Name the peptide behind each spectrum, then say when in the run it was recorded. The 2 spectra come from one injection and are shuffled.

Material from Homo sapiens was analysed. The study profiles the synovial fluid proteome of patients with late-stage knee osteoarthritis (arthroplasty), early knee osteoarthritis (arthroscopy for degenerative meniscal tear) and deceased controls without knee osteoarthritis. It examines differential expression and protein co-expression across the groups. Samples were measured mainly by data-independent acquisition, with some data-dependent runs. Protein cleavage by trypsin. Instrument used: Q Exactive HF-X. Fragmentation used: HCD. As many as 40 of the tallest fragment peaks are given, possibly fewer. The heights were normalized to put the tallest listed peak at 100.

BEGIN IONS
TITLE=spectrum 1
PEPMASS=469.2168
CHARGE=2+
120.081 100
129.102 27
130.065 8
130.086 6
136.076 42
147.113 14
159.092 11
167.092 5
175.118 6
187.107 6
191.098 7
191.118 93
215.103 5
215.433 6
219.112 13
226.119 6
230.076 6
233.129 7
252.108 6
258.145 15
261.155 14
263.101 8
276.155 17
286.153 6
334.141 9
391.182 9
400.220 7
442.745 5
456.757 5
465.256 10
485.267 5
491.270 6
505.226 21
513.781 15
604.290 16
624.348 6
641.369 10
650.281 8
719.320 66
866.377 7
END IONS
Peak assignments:
y1 147.113
y2 276.155
y3 391.182
y4 505.226
y5 604.290
y6 719.320
y7 866.377
b2 219.112
b3 334.141
y1-H2O 129.102
y1-NH3 130.086
y2-H2O 258.145
a2 191.118
internal-DV-CO 187.107
internal-DV 215.103
internal-ND 230.076
internal-FD 263.101
Imm-F 120.081
Best match: AFDVNDEK (firm)
RT (min): 15.5

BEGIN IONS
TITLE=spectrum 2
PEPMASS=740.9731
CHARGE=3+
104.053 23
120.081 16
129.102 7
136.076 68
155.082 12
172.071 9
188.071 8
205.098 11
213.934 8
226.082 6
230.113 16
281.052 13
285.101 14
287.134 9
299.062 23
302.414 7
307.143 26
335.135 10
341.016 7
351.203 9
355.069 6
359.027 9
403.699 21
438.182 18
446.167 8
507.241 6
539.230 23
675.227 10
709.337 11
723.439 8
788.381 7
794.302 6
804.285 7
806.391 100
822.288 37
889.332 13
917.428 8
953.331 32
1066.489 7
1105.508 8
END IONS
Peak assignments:
y2 307.143
y3 438.182
y4 539.230
y6 709.337
y7 806.391
y7++ 403.699
y10 1105.508
b2 285.101
b6 675.227
b7 822.288
b8 953.331
y1-H2O 129.102
y7-H2O 788.381
y8-NH3 917.428
b7-H2O 804.285
b8-CH4SO 889.332
internal-PG 155.082
internal-GN 172.071
internal-GF 205.098
internal-YGN 335.135
Imm-M 104.053
Imm-F 120.081
Imm-Y 136.076
Best match: M(+15.99)HSMN(+0.98)GFMYGNQPGLTMC(+57.02)K (good)
RT (min): 61.8